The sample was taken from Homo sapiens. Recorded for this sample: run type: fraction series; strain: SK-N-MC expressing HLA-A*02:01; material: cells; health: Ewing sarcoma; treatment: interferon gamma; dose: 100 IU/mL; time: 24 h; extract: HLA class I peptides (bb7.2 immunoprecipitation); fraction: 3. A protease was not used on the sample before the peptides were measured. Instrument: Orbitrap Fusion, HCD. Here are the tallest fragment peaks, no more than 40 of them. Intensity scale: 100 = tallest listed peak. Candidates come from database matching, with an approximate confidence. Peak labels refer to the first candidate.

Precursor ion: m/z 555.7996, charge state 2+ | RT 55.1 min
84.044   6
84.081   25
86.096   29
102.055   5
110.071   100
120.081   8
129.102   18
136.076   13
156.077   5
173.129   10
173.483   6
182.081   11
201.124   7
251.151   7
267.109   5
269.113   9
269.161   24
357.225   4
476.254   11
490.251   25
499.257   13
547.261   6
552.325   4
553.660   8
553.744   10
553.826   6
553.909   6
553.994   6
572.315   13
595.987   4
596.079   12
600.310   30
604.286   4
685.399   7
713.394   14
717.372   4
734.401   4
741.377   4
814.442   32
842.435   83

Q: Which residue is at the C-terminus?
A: Leucine or isoleucine, L/I.

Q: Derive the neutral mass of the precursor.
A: Neutral mass: 1109.585 Da; formula: (m/z − 1.00728) × 2.

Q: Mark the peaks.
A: immonium H 110.07, b7 842.44, a7 814.44, b5 600.31, immonium L/I 86.10, b8(2+) 490.25, y2 269.16, b6 713.39, a5 572.32, a2 173.13, y2-H2O 251.15, b2 201.12, a6 685.40, immonium E-H2O 84.04, immonium E 102.06, int. EH 267.11, b3 357.23

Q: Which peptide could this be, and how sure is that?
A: SLRNELEHL, 99%